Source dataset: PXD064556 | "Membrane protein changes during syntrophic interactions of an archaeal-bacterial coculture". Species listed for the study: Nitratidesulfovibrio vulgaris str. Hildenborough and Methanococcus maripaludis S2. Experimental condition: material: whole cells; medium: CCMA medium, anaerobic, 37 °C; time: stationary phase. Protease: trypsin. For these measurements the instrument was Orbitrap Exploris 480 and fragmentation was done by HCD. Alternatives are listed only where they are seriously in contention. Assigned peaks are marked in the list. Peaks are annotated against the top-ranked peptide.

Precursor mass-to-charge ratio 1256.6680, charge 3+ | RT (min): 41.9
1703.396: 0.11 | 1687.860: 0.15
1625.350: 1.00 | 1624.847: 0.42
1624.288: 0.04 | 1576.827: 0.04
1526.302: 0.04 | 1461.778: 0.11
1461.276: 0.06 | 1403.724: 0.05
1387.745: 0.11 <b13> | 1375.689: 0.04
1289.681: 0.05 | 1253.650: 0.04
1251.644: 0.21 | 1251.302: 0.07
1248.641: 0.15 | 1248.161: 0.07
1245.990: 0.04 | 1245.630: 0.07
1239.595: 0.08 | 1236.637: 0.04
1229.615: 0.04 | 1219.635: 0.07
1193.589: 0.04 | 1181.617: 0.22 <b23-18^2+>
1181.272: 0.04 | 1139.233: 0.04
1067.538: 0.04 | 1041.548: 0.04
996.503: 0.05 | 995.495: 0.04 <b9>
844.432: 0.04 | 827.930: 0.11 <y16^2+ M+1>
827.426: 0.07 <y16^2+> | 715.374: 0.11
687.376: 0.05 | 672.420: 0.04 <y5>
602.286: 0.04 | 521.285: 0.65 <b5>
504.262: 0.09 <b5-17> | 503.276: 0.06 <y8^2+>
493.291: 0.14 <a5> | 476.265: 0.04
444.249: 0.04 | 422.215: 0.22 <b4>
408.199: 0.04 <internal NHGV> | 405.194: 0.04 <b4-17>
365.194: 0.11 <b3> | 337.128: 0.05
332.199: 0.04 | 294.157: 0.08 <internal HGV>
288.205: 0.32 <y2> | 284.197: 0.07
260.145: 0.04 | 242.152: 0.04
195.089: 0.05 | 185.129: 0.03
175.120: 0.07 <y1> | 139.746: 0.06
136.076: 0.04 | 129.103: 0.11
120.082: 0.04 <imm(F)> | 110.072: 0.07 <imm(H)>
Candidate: INHGVPTEFPVPVLEEAATLPPAPGGGDFADRIDLR - probable, 90%
Modifications: none
Calculated mass: 3766.9319 Da
Error: +13.3 ppm
Matched intensity: 38%
Cleavages seen: 10 of 35
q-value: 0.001
Taxon: Nitratidesulfovibrio vulgaris
Precursor neutral mass: 3766.982 Da
Stretches of unproven order: I1-H3, P6-F9, P10-V13, L14-L20, P21-D28, F29-D31, R32-D34